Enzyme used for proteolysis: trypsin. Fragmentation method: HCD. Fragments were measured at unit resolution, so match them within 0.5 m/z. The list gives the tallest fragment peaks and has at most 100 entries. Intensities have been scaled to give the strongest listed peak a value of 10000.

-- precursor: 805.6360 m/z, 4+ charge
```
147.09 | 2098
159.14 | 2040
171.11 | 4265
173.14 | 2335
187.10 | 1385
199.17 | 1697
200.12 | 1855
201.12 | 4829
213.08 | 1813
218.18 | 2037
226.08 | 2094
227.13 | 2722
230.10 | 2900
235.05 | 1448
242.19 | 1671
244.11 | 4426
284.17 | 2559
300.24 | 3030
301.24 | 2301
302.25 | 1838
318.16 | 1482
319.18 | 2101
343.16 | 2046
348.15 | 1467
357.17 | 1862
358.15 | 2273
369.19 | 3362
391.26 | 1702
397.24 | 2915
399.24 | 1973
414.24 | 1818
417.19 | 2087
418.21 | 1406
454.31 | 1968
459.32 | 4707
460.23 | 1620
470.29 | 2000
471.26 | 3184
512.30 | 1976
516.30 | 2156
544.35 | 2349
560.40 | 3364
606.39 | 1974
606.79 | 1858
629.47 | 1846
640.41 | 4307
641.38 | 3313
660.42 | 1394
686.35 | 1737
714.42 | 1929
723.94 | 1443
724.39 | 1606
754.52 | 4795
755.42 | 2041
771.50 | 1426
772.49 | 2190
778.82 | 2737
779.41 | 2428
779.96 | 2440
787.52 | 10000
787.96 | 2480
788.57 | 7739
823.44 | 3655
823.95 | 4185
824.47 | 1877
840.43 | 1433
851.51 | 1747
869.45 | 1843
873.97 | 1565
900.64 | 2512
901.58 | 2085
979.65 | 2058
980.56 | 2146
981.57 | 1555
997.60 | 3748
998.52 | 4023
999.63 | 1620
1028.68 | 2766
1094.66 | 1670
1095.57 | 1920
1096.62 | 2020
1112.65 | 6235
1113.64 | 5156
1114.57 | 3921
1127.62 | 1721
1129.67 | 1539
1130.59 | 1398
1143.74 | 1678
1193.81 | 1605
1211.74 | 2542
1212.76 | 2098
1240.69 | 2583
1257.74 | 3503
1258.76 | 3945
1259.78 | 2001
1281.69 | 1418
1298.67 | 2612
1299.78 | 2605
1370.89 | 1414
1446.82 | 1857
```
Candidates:
  KDPEGLFLQDNIVAEFSVDENGH(cam)MSATAK	very weak, 30%
  KDPEGLFLQDNIVAEFSVDENGHM(cam)SATAK	very weak, 25%
  KDPEGLFLQDNIVAE(cam)FSVDENGHMSATAK	very weak, 5%
  KDPEGLFLQDNIVAEFSVDE(cam)NGHMSATAK	very weak, 5%
Positional isomers that this scan does not fully resolve.
Measured neutral mass: 3218.515 Da
Ion assignments (best match):
* 787.52 = b7+
* 459.32 = y5-H2O+
* 244.11 = b2+
* 640.41 = b6+
* 171.11 = b3++
* 1257.74 = b11+
* 1028.68 = b9+
* 1298.67 = y12-H2O+
* 1299.78 = y12-H2O+ M+1
* 1240.69 = b11-NH3+
* 319.18 = y3+
* 147.09 = y1+
* 218.18 = y2+
* 1096.62 = y20++
* 470.29 = b4+
* 629.47 = b11++
* 1143.74 = b10+
* 460.23 = y5-H2O+ M+1
* 840.43 = y15++
* 1370.89 = b12+